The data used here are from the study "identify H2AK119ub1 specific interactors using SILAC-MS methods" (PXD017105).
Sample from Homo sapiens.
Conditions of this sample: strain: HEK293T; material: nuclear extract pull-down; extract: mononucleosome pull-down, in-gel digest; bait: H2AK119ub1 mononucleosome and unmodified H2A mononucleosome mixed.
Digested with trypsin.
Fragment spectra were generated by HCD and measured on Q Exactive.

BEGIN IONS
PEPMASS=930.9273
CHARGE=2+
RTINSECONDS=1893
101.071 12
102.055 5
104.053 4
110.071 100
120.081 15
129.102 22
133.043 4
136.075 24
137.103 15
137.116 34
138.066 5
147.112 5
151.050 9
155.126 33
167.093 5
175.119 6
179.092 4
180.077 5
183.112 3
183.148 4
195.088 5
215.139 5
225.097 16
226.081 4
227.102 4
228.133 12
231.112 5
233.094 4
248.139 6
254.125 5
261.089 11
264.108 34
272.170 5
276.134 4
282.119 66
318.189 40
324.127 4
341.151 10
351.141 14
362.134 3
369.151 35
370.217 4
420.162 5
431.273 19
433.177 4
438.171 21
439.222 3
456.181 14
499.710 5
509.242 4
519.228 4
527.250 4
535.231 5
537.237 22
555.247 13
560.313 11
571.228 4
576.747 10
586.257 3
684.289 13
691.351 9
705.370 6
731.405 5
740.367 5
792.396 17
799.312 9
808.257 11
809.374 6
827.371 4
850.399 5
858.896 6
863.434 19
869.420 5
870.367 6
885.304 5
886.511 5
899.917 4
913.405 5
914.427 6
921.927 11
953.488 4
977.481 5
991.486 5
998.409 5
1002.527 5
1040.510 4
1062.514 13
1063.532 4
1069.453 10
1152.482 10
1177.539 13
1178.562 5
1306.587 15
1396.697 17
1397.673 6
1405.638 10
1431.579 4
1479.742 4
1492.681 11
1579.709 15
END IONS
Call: SGHSSVEDAQATMELYK(+8.01), 0.99
Modified residues: a heavy SILAC label on K17; Formula: C71[13C]6H121N19[15N]2O30S; Precursor error: -2.7 ppm; Precursor neutral mass: 1859.840 Da
Fragment assignments: 101.071 Q immonium; 102.055 E immonium; 104.053 M immonium; 110.071 H immonium; 136.075 Y immonium; 137.116 y(1)-H2O; 155.126 y(1); 167.093 int GH-CO; 195.088 int GH; 225.097 int HS; 233.094 int TM; 254.125 a(3); 261.089 int ME; 264.108 b(3)-H2O; 282.119 b(3); 318.189 y(2); 351.141 b(4)-H2O; 362.134 int TME; 369.151 b(4); 431.273 y(3); 438.171 b(5)-H2O; 456.181 b(5); 499.710 b(10)^2+; 527.250 a(6); 535.231 b(11)^2+; 537.237 b(6)-H2O; 555.247 b(6); 560.313 y(4); 576.747 b(12)-H2O^2+; 684.289 b(7); 691.351 y(5); 792.396 y(6); 799.312 b(8); 850.399 y(15)-NH3^2+; 858.896 y(15)^2+; 863.434 y(7); 870.367 b(9); 921.927 parent-H2O^2+; 991.486 y(8); 998.409 b(10); 1062.514 y(9); 1069.453 b(11); 1152.482 b(12)-H2O; 1177.539 y(10); 1306.587 y(11); 1405.638 y(12); 1492.681 y(13); 1579.709 y(14)